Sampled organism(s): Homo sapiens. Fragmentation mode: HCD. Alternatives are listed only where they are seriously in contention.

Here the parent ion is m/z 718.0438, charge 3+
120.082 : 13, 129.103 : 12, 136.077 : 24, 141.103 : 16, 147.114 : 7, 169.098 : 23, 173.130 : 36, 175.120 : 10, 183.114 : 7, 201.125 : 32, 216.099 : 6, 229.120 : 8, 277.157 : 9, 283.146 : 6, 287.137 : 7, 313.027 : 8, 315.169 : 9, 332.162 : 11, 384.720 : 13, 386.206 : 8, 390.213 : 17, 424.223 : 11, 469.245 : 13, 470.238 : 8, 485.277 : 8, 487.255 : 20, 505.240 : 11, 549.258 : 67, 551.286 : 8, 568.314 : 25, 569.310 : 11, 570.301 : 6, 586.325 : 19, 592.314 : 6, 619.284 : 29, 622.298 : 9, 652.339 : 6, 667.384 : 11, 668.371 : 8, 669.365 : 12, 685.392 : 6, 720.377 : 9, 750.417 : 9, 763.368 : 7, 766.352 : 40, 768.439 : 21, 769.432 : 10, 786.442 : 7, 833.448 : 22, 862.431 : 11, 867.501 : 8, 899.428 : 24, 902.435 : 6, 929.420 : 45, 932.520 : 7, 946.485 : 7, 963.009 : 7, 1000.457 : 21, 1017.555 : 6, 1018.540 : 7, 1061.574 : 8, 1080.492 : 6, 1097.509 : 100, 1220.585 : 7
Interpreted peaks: y9 1097.51; y9++ 549.26; y7 929.42; y6 766.35; int. TV-CO 173.13; int. TV 201.13; y5 619.28; b5-H2O 568.31; Imm-Y 136.08; int. PA 169.10; y8 1000.46; b5 586.33; y3 390.21; int. PA-CO 141.10; Imm-F 120.08; int. PAY 332.16; y4 505.24; y1 175.12; int. VTN 315.17; int. VTNA 386.21; int. TV-H2O 183.11; int. TNA 287.14; int. TN 216.10; y9-NH3 1080.49
Best candidate: [Acetyl]-KTVTNAVVTVPAYFNDSQR (75%); [Acetyl]-KTVTNVAVTVPAYFNDSQR (25%)